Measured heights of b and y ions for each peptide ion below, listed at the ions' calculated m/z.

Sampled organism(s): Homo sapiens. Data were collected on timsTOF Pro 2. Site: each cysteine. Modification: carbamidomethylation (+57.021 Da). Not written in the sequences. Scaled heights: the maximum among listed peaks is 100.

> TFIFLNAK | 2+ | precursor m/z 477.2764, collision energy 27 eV
218.150 36 y2
332.193 100 y3
445.277 43 y4
592.345 47 y5
705.429 35 y6
807.440 70 b7
852.498 46 y7

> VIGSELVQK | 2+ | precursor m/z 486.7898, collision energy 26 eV
374.240 56 y3
486.256 64 b5
487.324 51 y4
616.366 42 y5
703.398 12 y6
760.420 100 y7
873.504 40 y8

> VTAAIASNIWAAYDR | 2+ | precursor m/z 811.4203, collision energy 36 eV
272.160 65 b3
343.198 62 b4
456.282 43 b5
595.283 51 y5
781.363 62 y6
841.478 47 b9
894.447 31 y7
1008.490 54 y8
1095.522 100 y9
1166.559 66 y10

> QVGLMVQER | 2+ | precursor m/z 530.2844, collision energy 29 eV
432.220 92 y3
531.289 87 y4
662.329 80 y5
775.413 100 y6
832.435 71 y7

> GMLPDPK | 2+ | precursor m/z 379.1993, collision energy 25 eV
244.166 44 y2
302.153 21 b3
359.193 30 y3
456.245 40 y4
569.329 100 y5